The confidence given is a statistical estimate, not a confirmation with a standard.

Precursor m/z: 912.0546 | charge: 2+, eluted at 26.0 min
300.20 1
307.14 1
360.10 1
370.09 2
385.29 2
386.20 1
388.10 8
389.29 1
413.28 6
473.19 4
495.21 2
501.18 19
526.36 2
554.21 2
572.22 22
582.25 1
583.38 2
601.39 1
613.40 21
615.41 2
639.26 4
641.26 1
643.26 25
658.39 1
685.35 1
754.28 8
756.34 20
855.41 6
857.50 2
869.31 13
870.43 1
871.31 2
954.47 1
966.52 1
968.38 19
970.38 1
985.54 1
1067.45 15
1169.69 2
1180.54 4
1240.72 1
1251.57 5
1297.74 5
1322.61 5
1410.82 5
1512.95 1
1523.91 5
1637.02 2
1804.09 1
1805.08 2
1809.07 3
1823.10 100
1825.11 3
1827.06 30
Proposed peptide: VSILIGASQDLIPQLKK
Estimated confidence: 0.90
Lower-ranked matches: nothing close
Molecular formula: C83H147N21O24
Monoisotopic mass: 1822.0928 Da
Error: +1.0 ppm
Matched intensity: 38%
Bonds covered: 7 of 16
Protein: Catechol O-methyltransferase (Comt, O88587)
Position in protein: 155-171
Taxon: Mus musculus
Measured neutral mass: 1822.095 Da
Residues whose order the peaks leave open: V1-S2, S8-I12, P13-K17
Annotation: b3 300.20; b4 413.28; b5 526.36; b6 583.38; y5 613.40; b10-H2O 966.52; y10 1169.69; y11 1240.72; y12 1297.74; y13 1410.82; y14 1523.91; y15 1637.02; prec 1823.10

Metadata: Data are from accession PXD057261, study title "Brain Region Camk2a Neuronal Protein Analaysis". Sample from Mus musculus. Protease for the digest: trypsin. The peptides were measured on timsTOF Pro.